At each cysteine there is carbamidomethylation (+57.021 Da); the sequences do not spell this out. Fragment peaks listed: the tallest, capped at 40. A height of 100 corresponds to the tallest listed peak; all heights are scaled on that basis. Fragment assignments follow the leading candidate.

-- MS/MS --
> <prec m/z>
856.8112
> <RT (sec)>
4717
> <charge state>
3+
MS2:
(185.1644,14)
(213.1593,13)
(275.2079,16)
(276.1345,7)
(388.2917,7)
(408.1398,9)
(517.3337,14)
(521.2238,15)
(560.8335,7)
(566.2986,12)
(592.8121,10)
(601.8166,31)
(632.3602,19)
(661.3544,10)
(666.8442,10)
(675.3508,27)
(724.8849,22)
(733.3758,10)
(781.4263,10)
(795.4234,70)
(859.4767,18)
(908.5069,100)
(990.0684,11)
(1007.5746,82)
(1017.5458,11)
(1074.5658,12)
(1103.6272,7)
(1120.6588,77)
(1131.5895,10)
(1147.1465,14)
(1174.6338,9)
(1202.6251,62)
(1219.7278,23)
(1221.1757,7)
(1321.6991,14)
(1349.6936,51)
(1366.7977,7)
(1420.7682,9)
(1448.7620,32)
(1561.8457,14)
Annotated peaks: 275.2079 y2 +KK, 388.2917 y3 +I, 517.3337 y4 +E, 632.3602 y5 +D, 795.4234 y6 +Y, 908.5069 y7 +L, 1007.5746 y8 +V, 1120.6588 y9 +L, 560.8335 y9²⁺, 1219.7278 y10 +V, 1366.7977 y11 +F, 990.0684 y18²⁺, 1103.6272 y20²⁺ +NI, 1147.1465 y21²⁺ +S, 276.1345 b3 +GAF, 859.4767 b8, 1017.5458 b10 +GT, 1074.5658 b11 +G, 1131.5895 b12 +G, 566.2986 b12²⁺, 1202.6251 b13 +A, 601.8166 b13²⁺, 1349.6936 b14 +F, 675.3508 b14²⁺, 1448.7620 b15 +V, 724.8849 b15²⁺, 1561.8457 b16 +L, 781.4263 b16²⁺, 592.8121 b13-H2O²⁺, 1174.6338 a13, 1321.6991 a14, 1420.7682 a15, 185.1644 int(VL-CO), 213.1593 int(VL), 408.1398 int(YDE), 521.2238 int(LYDE)
Suggested sequence: GAFSNILRGTGGAFVLVLYDEIKK
Reliability: 0.99
Calculated monoisotopic mass: 2567.4112 Da | Mass error: +0.2 ppm | Explained intensity: 96% | Cleavages seen: 17 of 23 | Protein match: ADP,ATP carrier protein (sesB, Q26365) | Location: 287-310 | Residues the ladder does not order: G1-F3, N5-I6, L7-R8, G9-T10

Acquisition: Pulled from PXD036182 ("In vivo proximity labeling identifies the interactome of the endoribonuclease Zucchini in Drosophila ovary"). Sampled organism(s): Drosophila melanogaster. Recorded for this sample: material: ovary; extract: streptavidin-enriched biotinylated peptides. Digest: trypsin. MS/MS on Orbitrap Eclipse, fragmentation by HCD.